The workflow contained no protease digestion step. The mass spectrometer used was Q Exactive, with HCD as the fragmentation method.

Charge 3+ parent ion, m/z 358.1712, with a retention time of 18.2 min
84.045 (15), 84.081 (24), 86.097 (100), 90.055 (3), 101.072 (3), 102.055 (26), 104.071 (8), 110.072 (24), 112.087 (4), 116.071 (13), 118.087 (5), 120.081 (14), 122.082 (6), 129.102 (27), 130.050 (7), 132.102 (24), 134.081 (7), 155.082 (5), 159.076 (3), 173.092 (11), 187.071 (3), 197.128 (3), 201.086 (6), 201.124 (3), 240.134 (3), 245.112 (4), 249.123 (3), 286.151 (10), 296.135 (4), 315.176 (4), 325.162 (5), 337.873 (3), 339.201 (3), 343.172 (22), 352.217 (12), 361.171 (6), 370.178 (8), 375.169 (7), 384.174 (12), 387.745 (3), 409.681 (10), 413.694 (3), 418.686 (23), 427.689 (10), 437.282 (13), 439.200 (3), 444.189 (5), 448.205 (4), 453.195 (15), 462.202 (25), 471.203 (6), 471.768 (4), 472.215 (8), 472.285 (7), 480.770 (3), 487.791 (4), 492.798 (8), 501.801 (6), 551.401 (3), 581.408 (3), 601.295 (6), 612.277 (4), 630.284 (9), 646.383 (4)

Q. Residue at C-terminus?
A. Residue: leucine or isoleucine (L/I).

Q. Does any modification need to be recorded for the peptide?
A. No, none.

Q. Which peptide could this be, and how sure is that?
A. REGEGTHSSL
How sure: 99%

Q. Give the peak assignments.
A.
86.097,Imm-L/I
102.055,Imm-E
462.202,b9-H2O²⁺
110.072,Imm-H
132.102,y1
418.686,b8-H2O²⁺
343.172,b3
84.045,Imm-E-H2O
384.174,b7²⁺
427.689,b8²⁺
286.151,b2
630.284,b6
472.215,b4
375.169,b7-H2O²⁺
471.203,b9²⁺
601.295,y6
325.162,b3-H2O
296.135,GTH internal
315.176,a3
112.087,Imm-R-NH3
612.277,b6-H2O
187.071,EG internal
201.124,y2-H2O
159.076,GT internal